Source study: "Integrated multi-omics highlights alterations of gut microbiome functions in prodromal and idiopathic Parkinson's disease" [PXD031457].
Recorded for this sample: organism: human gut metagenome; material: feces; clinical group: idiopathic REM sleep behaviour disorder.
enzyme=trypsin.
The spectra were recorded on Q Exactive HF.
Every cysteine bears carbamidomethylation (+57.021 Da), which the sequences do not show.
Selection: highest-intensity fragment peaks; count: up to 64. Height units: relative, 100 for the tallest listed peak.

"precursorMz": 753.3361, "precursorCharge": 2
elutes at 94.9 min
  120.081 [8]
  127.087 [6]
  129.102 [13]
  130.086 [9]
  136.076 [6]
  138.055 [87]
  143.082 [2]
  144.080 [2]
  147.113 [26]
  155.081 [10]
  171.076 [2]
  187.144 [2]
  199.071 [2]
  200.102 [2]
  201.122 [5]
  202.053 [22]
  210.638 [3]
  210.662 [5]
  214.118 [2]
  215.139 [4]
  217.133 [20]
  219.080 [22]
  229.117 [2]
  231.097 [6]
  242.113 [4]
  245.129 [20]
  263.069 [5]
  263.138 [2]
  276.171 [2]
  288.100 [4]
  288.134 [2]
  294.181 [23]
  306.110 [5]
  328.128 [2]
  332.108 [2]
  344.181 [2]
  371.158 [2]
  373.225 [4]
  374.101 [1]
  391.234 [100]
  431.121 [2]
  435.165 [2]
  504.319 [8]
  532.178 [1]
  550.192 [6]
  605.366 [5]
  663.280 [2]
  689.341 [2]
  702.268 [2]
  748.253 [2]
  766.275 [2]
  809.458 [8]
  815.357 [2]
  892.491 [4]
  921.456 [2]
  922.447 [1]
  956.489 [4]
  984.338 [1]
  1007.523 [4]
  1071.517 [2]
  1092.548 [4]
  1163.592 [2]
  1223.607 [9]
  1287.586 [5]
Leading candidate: SM[Oxidation]AEDM[Oxidation]GFTIPFK
Confidence in the match: 0.99
Lower-ranked matches: none close
Explained intensity: 45%
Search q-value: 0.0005
Neutral mass: 1504.658 Da
Order not fixed by the main ion series: S1-A3, G7-F8
What each peak is: 120.081 is F immonium, 129.102 is y1-H2O, 130.086 is y1-NH3, 147.113 is y1, 171.076 is b2-CH4SO, 242.113 is b3-CH4SO, 276.171 is y2-H2O, 288.100 is b3-H2O, 294.181 is y2, 306.110 is b3, 371.158 is b4-CH4SO, 373.225 is y3-H2O, 391.234 is y3, 504.319 is y4, 605.366 is y5, 809.458 is y7, 892.491 is y8-CH4SO, 956.489 is y8, 984.338 is b9-H2O, 1007.523 is y9-CH4SO, 1071.517 is y9